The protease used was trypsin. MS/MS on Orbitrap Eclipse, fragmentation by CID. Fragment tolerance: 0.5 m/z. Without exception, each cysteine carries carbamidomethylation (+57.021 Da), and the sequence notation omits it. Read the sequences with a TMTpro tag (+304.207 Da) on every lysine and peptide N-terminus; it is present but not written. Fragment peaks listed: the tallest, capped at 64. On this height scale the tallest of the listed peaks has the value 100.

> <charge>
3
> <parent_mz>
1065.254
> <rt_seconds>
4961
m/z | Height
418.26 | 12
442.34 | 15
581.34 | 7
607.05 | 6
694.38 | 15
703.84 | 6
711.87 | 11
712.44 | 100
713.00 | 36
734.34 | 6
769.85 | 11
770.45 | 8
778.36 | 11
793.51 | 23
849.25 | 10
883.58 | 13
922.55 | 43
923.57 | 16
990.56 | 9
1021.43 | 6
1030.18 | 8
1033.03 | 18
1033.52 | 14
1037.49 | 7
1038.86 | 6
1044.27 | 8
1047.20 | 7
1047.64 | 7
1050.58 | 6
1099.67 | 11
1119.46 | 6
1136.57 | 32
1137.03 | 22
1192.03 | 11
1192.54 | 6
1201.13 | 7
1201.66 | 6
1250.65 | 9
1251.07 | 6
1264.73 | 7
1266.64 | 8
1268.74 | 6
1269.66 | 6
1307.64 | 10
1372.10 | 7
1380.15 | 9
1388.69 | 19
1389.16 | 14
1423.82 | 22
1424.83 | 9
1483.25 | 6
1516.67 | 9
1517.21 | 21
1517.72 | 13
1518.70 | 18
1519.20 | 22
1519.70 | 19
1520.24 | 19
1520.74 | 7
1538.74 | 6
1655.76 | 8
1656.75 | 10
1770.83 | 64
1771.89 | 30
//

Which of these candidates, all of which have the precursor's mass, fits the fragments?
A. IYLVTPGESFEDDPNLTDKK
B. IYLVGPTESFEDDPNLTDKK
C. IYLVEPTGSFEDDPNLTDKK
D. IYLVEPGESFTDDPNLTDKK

It's C: IYLVEPTGSFEDDPNLTDKK.

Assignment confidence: confident
Ion assignments:
| m/z | ion |
|---|---|
| 418.26 | b1 |
| 442.34 | y2^2+ |
| 581.34 | b2 |
| 607.05 | y5^2+ |
| 694.38 | b3 |
| 712.44 | y7^2+ |
| 769.85 | y8^2+ |
| 793.51 | b4 |
| 883.58 | y2 |
| 922.55 | b5 |
| 923.57 | b5 iso1 |
| 1037.49 | y13^2+ |
| 1099.67 | y4 |
| 1136.57 | y15^2+ |
| 1192.03 | y16-18^2+ |
| 1201.13 | y16^2+ |
| 1250.65 | y17^2+ |
| 1264.73 | b9 |
| 1307.64 | y18^2+ |
| 1372.10 | b19^2+ |
| 1380.15 | y19-17^2+ or y19-18^2+ |
| 1388.69 | y19^2+ |
| 1423.82 | y7 |
| 1424.83 | y7 iso1 |
| 1538.74 | y8 |
| 1655.76 | b12 |
| 1656.75 | b12 iso1 |
| 1770.83 | b13 |
| 1771.89 | b13 iso1 |